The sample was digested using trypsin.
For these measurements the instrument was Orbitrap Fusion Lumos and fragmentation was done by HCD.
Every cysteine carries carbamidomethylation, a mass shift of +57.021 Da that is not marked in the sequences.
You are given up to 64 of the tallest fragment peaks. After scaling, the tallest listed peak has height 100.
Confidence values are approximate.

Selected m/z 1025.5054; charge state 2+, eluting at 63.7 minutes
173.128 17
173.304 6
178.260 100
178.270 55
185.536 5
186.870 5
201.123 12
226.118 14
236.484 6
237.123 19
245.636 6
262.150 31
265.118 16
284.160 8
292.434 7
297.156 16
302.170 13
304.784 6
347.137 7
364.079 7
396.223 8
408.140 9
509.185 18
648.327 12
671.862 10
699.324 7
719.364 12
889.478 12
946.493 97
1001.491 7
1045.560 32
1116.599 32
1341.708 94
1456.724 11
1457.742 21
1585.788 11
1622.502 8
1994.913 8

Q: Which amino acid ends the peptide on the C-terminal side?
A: Arginine, written R.

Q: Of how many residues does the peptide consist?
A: 20 residues long.

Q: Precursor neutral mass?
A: Evaluating 2 × (m/z − 1.00728) gives 2048.996 Da.

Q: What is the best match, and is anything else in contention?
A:
* TVTYEDPQAVGGLASALDSR 0.99

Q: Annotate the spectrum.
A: 173.128 is a2, 201.123 is b2, 226.118 is int PQ, 237.123 is int TY-28, 262.150 is y2, 265.118 is int TY, 284.160 is b3-18, 297.156 is int PQA, 302.170 is b3, 396.223 is int PQAV, 408.140 is int YED, 509.185 is int TYED, 648.327 is y6, 719.364 is y7, 889.478 is y9, 946.493 is y10, 1045.560 is y11, 1116.599 is y12, 1341.708 is y14, 1456.724 is y15, 1585.788 is y16